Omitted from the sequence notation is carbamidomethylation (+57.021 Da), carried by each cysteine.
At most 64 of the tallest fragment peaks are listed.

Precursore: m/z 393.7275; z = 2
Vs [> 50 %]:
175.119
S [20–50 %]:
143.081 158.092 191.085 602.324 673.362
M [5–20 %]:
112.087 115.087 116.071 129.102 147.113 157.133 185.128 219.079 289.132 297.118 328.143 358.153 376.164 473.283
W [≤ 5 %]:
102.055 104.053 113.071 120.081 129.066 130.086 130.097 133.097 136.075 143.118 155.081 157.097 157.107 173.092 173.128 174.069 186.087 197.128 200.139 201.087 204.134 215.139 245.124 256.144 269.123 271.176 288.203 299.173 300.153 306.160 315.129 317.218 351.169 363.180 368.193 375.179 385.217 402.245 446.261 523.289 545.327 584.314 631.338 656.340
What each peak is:
- y1+, 175.119
- y6+, 673.362
- y5+, 602.324
- y1-NH3+, 158.092
- a2+, 157.133
- y4+, 473.283
- b2+, 185.128
- immonium R-NH3, 112.087
- int EAN-H2O, 297.118
- int EAN, 315.129
- y5-H2O+, 584.314
- int AE, 201.087
- y2-NH3+, 271.176
- p-NH3++, 385.217
- int AN, 186.087
- immonium E, 102.055
- y2+, 288.203
- y3+, 402.245
- y1-H2O+, 157.107
- int AE-CO, 173.092
- y6-NH3+, 656.340
- int ANL, 299.173
Top candidate: IAEANLR
Conf.: confident, 99%
Runners-up: none close
Modified residues: none | Mass error: +1.1 ppm | Share of listed intensity explained: 55% | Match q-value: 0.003 | Protein: ATP synthase epsilon chain, chloroplastic (atpE, P09468) | Protein's organism: Arabidopsis thaliana | Measured neutral mass: 785.440 Da | Cleavage: one end was not made by the enzyme

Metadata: Material from Arabidopsis thaliana was analysed. The protease here was trypsin. The instrument was Q Exactive Plus, and the fragmentation method was HCD.